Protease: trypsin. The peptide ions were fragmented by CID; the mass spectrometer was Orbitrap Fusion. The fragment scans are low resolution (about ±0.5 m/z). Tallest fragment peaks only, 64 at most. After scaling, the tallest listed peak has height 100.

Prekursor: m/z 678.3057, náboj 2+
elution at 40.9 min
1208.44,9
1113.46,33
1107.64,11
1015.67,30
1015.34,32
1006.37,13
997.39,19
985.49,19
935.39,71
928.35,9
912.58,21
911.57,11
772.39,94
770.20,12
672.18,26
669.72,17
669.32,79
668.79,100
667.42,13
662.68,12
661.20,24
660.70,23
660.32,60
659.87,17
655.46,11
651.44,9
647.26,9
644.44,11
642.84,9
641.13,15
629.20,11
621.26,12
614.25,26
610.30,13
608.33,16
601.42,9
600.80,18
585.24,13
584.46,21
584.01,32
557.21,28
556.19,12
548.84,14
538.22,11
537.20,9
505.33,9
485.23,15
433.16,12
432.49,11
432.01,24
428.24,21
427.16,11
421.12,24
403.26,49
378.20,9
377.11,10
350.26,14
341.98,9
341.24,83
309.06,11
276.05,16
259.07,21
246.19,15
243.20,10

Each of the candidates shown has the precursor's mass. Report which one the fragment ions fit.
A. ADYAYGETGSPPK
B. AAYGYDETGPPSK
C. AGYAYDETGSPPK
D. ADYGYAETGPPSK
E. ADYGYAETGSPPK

Answer: A
Matched fragment ions of the b and y series: 15 for A, 6 for B, 9 for C, 9 for D and 11 for E.

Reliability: very strong
Labelled peaks: 341.24: y(3), 350.26: b(3), 421.12: b(4), 428.24: y(4), 485.23: y(5), 556.19: a(5), 641.13: b(6), 642.84: y(12)^2, 669.32: prec-H2O^2, 770.20: b(7), 772.39: y(8), 928.35: b(9), 935.39: y(9), 997.39: b(10)-H2O, 1006.37: y(10), 1015.34: b(10)